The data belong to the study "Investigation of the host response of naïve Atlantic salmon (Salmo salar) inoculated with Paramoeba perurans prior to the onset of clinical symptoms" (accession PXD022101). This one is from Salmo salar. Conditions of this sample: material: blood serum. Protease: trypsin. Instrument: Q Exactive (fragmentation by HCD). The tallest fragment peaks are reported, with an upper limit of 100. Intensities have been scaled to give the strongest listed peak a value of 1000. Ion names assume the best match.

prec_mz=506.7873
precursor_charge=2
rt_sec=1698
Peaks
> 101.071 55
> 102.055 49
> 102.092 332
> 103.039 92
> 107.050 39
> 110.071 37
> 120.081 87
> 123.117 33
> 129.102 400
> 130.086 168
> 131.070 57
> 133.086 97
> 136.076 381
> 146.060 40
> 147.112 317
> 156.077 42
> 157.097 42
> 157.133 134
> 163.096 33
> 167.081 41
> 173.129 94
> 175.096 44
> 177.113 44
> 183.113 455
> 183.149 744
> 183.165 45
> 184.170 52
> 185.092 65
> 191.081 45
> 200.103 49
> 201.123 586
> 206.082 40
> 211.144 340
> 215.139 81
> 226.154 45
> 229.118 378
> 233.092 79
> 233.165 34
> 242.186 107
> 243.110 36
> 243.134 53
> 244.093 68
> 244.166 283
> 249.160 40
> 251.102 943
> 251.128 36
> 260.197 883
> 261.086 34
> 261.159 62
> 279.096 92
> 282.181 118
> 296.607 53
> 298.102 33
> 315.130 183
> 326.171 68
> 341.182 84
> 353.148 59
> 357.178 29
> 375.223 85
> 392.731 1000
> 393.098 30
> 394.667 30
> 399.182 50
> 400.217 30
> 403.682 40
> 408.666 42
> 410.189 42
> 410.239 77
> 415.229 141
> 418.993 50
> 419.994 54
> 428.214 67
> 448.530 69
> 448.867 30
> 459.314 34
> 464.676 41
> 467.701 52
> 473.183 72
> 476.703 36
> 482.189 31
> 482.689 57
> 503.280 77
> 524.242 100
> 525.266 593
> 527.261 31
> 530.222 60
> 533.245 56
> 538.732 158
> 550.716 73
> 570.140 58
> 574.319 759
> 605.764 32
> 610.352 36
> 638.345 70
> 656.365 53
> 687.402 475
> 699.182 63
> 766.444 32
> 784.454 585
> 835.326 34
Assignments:
101.071 imm. Q
129.102 y1-H2O
130.086 y1-NH3
147.112 y1
201.123 a2
229.118 b2
242.186 y2-H2O
260.197 y2
282.181 internal PLA
315.130 internal AQD
326.171 b3
357.178 internal QDL
375.223 y3
392.731 y7²⁺
410.239 internal PLAQ
428.214 internal LAQD
503.280 y4
525.266 internal PLAQD
574.319 y5
610.352 a6
638.345 b6
687.402 y6
766.444 y7-H2O
784.454 y7
Possible identities: {"LDPLAQDLK": "very strong"}
Mass error: -0.0 ppm | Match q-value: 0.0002 | Measured neutral mass: 1011.560 Da | Order taken from the database: L1-D2